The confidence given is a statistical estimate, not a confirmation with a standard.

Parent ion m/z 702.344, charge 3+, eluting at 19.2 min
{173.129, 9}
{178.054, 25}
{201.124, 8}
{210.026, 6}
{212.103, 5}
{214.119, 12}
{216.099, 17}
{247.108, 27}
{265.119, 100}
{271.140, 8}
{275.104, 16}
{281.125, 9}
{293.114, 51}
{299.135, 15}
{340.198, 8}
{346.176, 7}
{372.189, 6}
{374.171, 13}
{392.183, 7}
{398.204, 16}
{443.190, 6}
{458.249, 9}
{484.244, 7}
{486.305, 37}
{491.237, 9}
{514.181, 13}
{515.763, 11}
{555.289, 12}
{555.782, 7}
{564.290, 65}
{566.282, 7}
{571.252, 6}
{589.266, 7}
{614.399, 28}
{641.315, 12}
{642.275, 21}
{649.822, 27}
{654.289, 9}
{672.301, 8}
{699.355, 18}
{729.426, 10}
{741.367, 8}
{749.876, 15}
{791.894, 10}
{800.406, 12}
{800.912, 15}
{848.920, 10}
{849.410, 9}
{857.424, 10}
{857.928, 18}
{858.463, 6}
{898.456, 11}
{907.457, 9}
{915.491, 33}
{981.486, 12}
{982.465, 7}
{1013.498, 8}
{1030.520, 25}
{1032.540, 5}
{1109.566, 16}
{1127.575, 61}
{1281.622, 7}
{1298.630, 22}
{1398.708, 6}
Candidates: {"EYVNTTVGNPDGEDKPNKK": 0.99}
PTMs: none | Calculated mass: 2104.0073 Da | Source protein: Fructose-bisphosphate aldolase (FUG_LOCUS55383, A0A2H3FZY5) | Protein positions: 310-328 | Order not shown by the fragments: E1-Y2, G8-N9, P16-K19
Fragment matches: 265.119 [a2], 564.290 [y10++], 1127.575 [y10], 293.114 [b2], 486.305 [y4], 915.491 [y8], 614.399 [y5], 649.822 [y12++], 1030.520 [y9], 1298.630 [y12], 642.275 [int(PDGEDK)], 857.928 [y16++ 13C], 699.355 [y13++], 216.099 [int(NT)], 1109.566 [y10-H2O], 275.104 [b2-H2O], 800.912 [y15++ 13C], 749.876 [y14++], 374.171 [b3-H2O], 514.181 [int(PDGED)], 214.119 [int(VN)], 555.289 [y10-H2O++], 800.406 [y15++], 641.315 [y12-NH3++], 515.763 [y9++], 848.920 [y16-NH3++], 791.894 [y15-NH3++], 857.424 [y16++], 729.426 [y6], 173.129 [int(TV-CO)], 458.249 [y8++], 201.124 [int(TV)], 741.367 [y14-NH3++], 340.198 [int(KPN)], 271.140 [int(VGN)], 1013.498 [y9-NH3], 392.183 [b3], 589.266 [b5-H2O], 858.463 [y7], 372.189 [int(TVGN)], 212.103 [int(NP)]

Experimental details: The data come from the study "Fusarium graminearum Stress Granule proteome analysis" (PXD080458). Sample organism: Fusarium graminearum. Recorded for this sample: extract: stress granule-enriched fraction. Digestion: trypsin. Mass spectrometer: Q Exactive.